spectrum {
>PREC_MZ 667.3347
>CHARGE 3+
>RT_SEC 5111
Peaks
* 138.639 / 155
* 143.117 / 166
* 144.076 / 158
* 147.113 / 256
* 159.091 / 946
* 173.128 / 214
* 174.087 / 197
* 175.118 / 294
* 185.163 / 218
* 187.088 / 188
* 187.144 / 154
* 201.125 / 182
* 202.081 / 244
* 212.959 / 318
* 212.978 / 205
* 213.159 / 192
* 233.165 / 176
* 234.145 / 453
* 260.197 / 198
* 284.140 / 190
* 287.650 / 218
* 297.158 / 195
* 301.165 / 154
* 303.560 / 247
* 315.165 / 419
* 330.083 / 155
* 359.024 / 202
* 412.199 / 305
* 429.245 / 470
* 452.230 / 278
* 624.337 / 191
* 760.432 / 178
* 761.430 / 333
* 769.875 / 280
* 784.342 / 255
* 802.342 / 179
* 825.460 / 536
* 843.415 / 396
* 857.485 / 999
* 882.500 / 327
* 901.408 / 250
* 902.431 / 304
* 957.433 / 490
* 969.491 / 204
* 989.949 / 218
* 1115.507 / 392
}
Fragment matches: y7 at 857.485; immonium W at 159.091; b9 at 957.433; y7++ at 429.245; y2 at 234.145; b3 at 315.165; y14++ at 843.415; PWQ internal at 412.199; y13++ at 769.875; y1 at 147.113; b2 at 202.081; VL-CO internal at 185.163; a2 at 174.087; b3-H2O at 297.158; VL internal at 213.159; WP internal at 284.140; y6 at 760.432
Suggested sequence: NSLFGSVETWPWQVLSK with a sodium ion in place of a proton (+21.982 Da) (unlocalised)
Assignment confidence: probable
Runners-up: none
Precursor neutral mass: 1998.982 Da

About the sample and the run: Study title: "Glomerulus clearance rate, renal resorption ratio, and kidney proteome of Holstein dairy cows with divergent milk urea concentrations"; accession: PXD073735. Source organism: Bos taurus. Sample details: strain: German Holstein; material: kidney cortex and medulla; medium: total mixed ration, 15% crude protein. The protease used was trypsin. Which instrument? Q Exactive HF.